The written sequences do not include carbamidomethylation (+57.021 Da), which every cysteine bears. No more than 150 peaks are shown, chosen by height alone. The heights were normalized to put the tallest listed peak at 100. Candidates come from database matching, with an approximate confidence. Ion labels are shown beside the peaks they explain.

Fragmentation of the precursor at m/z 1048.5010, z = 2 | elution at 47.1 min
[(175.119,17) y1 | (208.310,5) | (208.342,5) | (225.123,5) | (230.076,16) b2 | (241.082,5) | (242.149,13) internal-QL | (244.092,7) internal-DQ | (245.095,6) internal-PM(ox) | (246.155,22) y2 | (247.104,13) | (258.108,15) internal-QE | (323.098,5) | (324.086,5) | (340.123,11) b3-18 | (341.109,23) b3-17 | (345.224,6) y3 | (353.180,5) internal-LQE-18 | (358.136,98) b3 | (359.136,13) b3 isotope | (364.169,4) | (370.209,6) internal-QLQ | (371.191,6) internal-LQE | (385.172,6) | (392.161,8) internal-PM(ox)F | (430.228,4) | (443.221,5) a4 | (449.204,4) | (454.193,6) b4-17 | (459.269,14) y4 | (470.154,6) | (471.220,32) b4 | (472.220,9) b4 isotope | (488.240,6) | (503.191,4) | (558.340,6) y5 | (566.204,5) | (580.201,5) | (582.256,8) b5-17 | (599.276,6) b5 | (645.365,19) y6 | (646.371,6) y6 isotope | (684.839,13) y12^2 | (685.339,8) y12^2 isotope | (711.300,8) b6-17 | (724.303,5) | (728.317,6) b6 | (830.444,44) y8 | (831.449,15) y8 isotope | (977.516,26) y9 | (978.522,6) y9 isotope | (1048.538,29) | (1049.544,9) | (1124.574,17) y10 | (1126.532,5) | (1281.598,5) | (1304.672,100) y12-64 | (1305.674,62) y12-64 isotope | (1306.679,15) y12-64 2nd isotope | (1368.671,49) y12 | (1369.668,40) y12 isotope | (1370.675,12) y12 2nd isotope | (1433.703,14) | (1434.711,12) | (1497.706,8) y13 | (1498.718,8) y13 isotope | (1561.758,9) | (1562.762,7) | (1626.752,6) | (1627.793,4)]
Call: NDQLQEPM(ox)FFGQSVNVAR
Est. probability: 0.99
Could also be: n/a
Chemical formula: C90H138N26O30S; Error: +3.9 ppm; Bond coverage: 14 of 17

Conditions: Enzyme: trypsin. MS instrument: Q Exactive | fragmentation: HCD.